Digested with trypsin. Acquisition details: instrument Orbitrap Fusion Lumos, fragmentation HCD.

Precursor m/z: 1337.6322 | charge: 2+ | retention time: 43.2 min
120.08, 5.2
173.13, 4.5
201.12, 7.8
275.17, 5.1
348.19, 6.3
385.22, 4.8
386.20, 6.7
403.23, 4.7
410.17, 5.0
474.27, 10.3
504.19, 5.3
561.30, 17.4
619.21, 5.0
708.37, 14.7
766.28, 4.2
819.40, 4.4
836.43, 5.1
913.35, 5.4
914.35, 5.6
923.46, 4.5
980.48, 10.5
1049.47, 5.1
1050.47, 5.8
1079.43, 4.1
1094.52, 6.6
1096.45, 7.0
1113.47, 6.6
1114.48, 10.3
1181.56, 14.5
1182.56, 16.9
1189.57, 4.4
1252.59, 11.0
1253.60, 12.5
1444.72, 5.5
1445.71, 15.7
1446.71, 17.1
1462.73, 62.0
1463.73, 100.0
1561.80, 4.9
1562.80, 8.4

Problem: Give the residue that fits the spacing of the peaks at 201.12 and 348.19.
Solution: The gap comes to 147.07. The residue that fits is phenylalanine (F), residue mass 147.07.

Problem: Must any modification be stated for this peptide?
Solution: Yes. Modification entry: oxidation on M7.

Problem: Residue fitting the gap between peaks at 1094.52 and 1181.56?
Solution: Gap 87.04: serine (S), residue mass 87.03.

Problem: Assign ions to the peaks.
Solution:
| m/z | ion |
|---|---|
| 275.17 | y2 |
| 403.23 | y3 |
| 474.27 | y4 |
| 561.30 | y5 |
| 708.37 | y6 |
| 836.43 | y7 |
| 923.46 | y8 |
| 980.48 | y9 |
| 1094.52 | y10 |
| 1181.56 | y11 |
| 1252.59 | y12 |
| 1462.73 | y14 |
| 1561.80 | y15 |
| 201.12 | b2 |
| 348.19 | b3 |
| 1113.47 | b10 |
| 385.22 | y3-H2O |
| 386.20 | y3-NH3 |
| 819.40 | y7-NH3 |
| 1444.72 | y14-H2O |
| 1445.71 | y14-NH3 |
| 1049.47 | b10-CH4SO |
| 173.13 | a2 |
| 410.17 | int. FFD |
| 120.08 | imm. F |
| 1050.47 | b10-CH4SO M+1 |
| 1182.56 | y11 M+1 |
| 1253.60 | y12 M+1 |
| 1446.71 | y14-NH3 M+1 |
| 1463.73 | y14 M+1 |
| 1562.80 | y15 M+1 |

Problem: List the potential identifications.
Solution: TVFFDNM[Oxidation]GNAVPLASNGSQFSAQQK
P(correct): 99%

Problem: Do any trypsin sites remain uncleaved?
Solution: No missed cleavages.

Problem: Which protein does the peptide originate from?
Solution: Gliding motility protein GldM (CTM58_06745, A0A2G9IHS1), residues 466 to 490 (shared; other genes: 8).